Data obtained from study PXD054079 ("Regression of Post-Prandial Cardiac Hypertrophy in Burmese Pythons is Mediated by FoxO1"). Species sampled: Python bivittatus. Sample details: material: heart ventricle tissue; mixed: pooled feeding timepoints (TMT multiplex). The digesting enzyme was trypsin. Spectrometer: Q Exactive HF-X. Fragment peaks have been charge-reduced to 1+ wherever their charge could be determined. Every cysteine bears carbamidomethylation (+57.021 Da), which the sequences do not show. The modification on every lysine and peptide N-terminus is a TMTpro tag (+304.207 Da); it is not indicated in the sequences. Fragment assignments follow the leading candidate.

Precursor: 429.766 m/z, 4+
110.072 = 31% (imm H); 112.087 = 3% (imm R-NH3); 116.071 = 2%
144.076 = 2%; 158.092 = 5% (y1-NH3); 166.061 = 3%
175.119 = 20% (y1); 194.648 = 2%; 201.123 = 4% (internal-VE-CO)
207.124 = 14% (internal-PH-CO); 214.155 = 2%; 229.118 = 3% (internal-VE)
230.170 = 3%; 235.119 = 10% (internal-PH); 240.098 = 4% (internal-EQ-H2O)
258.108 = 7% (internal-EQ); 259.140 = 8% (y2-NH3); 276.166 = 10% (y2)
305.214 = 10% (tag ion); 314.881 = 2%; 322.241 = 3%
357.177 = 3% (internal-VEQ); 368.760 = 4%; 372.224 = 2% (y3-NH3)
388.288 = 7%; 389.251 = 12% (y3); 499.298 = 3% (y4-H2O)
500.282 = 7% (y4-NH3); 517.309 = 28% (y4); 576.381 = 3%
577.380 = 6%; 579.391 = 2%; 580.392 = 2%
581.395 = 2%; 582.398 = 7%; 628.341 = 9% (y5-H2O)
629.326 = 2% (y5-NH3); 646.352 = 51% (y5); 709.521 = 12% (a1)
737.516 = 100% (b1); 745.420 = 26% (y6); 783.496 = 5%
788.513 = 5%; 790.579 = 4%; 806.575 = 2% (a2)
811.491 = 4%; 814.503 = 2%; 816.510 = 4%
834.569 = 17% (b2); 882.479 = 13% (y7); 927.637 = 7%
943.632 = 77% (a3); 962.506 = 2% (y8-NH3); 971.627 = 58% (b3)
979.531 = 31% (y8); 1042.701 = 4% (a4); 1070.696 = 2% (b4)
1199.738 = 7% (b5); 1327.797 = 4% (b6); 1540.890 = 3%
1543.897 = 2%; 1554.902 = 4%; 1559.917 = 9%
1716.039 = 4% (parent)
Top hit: KPHVEQITR 99%
Formula: C64[13C]14H132N18[15N]4O20; Share of listed intensity explained: 85%; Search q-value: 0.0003; From protein: THAP domain-containing protein 4 isoform X2 (THAP4, A0A9F2RAK5); Residues: 532-540; Order taken from the database: none